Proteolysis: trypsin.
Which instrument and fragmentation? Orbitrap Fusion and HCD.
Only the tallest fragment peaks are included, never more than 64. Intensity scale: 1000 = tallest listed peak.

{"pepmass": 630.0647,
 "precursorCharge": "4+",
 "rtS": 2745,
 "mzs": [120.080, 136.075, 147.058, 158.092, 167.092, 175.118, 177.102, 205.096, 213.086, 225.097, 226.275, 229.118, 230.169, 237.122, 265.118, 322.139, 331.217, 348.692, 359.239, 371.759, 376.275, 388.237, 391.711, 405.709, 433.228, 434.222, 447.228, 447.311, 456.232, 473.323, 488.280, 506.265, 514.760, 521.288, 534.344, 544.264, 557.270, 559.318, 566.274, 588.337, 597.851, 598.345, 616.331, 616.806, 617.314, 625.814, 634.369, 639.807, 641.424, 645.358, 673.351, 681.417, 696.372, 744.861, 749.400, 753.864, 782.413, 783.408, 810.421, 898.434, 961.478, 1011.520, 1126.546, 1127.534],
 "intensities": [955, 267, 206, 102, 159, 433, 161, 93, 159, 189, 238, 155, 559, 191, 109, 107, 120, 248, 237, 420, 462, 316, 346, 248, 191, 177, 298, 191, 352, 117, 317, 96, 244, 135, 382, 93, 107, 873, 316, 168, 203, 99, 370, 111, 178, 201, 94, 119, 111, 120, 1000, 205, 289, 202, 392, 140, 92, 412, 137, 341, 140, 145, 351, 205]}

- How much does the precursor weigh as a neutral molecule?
  First m/z − 1.00728, then × 4: 2516.230 Da.

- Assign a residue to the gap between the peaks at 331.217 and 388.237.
  The gap is 57.020, which matches glycine (G), residue mass 57.021.

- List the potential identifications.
  (tmt)-TGPMGHTYGFIDLDSHAEALR [high, 99%]

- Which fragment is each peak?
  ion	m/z
y1 +R	175.118
y3 +AL	359.239
y4 +E	488.280
y5 +A	559.318
y6 +H	696.372
y6++	348.692
y7 +S	783.408
y8 +D	898.434
y9 +L	1011.520
y9++	506.265
y10 +D	1126.546
b1 +(tmt)-T	331.217
b2 +G	388.237
b4 +PM	616.331
b5 +G	673.351
b6++ +H	405.709
b7++ +T	456.232
b9++ +YG	566.274
b10++ +F	639.807
b12++ +ID	753.864
y1-NH3	158.092
b7-H2O++	447.228
b9-H2O++	557.270
b12-H2O++	744.861
a4	588.337
a5	645.358
int. GF-CO	177.102
int. GF	205.096
int. SH	225.097
int. ID	229.118
int. TY-CO	237.122
int. TY	265.118
int. TYG	322.139
immonium F	120.080
immonium Y	136.075
cleaved tag	230.169

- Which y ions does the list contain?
  y1, y3, y4, y5, y6, y7, y8, y9 and y10.

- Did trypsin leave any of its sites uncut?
  Missed cleavages: none.